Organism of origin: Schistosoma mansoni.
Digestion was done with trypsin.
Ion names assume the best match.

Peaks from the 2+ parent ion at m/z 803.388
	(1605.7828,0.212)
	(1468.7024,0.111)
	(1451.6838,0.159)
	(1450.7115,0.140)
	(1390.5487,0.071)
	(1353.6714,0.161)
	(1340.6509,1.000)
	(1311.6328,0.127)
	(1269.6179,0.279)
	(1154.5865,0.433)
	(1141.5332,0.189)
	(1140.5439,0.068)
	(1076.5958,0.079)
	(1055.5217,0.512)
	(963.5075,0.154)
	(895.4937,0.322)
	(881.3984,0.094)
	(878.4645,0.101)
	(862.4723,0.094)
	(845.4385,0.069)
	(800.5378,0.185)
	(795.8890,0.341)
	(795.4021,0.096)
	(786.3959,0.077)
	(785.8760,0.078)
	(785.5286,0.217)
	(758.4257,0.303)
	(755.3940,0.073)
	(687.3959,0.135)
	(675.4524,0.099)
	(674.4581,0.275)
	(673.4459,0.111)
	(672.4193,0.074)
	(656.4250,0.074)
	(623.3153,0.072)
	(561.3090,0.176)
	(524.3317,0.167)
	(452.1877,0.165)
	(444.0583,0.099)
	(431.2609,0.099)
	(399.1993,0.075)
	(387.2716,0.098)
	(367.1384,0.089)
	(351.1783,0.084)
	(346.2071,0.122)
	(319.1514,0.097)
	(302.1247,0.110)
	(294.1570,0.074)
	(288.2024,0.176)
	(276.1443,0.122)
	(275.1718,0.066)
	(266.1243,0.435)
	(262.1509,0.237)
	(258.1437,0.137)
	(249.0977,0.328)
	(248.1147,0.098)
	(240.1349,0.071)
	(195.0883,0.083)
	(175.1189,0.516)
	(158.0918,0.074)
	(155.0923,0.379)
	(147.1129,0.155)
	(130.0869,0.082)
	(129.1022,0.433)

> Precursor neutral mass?
1604.761 Da, i.e. (m/z − 1.00728) × 2.

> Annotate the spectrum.
y1 (175.1189), y2 (288.2024), y3 (387.2716), y4 (524.3317), y5 (687.3959), y6 (758.4257), y7 (895.4937), y8 (1055.5217), y9 (1154.5865), y10 (1269.6179), y11 (1340.6509), y12 (1468.7024), b2 (266.1243), b4 (452.1877), y1-NH3 (158.0918), y7-NH3 (878.4645), y12-H2O (1450.7115), y12-NH3 (1451.6838), b2-H2O (248.1147), b2-NH3 (249.0977), b3-H2O (319.1514)

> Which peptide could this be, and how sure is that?
HQADVC[+57.0215]HAYHVLR
Probability: 0.99

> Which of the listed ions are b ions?
b2 and b4.

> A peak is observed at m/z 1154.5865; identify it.
The ion y9 gives the peak at m/z 1154.5865; it corresponds to the last 9 residues (VCHAYHVLR), charge 1+.

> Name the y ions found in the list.
y1, y2, y3, y4, y5, y6, y7, y8, y9, y10, y11 and y12.

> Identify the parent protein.
Hemoglobinase (P09841), residues 53 to 65 (other genes whose proteins hold it: 2).